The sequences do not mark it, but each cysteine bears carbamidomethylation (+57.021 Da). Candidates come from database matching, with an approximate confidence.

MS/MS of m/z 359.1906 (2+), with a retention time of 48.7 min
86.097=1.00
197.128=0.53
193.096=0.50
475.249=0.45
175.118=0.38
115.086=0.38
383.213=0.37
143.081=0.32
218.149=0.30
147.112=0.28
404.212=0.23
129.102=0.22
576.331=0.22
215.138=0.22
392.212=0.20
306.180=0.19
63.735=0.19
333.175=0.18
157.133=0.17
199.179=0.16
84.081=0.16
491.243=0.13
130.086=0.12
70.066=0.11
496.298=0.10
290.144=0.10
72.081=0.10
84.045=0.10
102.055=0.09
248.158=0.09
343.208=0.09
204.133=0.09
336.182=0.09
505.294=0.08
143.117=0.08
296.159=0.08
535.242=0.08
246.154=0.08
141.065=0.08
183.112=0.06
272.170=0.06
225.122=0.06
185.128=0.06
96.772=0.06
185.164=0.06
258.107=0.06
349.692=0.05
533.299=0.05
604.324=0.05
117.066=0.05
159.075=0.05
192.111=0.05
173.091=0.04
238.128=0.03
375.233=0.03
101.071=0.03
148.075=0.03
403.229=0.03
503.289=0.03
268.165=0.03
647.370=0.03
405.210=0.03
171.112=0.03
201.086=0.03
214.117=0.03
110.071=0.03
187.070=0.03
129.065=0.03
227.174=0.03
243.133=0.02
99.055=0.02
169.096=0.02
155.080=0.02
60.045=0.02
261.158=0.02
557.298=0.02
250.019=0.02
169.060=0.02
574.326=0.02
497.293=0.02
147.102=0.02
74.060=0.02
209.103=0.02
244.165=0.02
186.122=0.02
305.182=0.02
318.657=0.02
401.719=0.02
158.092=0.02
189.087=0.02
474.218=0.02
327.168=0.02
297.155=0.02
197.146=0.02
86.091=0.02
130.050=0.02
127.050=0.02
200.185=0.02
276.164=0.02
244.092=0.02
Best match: ELAADAK
Probability: 98%
Modifications: none | Calculated mass: 716.3705 Da | Intensity explained: 35% | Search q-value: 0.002
Peak identities: 147.112 -> y1+, 218.149 -> y2+, 333.175 -> y3+, 404.212 -> y4+, 475.249 -> y5+, 238.128 -> y5++, 243.133 -> b2+, 129.102 -> y1-H2O+, 130.086 -> y1-NH3+, 225.122 -> b2-H2O+, 296.159 -> b3-H2O+, 102.055 -> a1+, 215.138 -> a2+, 258.107 -> AAD internal, 84.045 -> E-H2O immonium, 84.081 -> K-NH3 immonium, 86.097 -> L/I immonium
Probable co-eluting peptide: AAAISTGK (2+), giving 143.081 -> b2+, 204.133 -> y2+, 214.117 -> b3+, 305.182 -> y3+, 392.212 -> y4+, 505.294 -> y5+, 576.331 -> y6+, 647.370 -> y7+

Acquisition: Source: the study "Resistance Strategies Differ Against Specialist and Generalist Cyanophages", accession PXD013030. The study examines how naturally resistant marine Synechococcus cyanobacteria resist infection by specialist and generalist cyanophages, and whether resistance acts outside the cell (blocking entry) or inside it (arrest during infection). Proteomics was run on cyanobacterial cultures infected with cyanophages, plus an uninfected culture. Protein digestion was performed with trypsin. Setup: Q Exactive, HCD.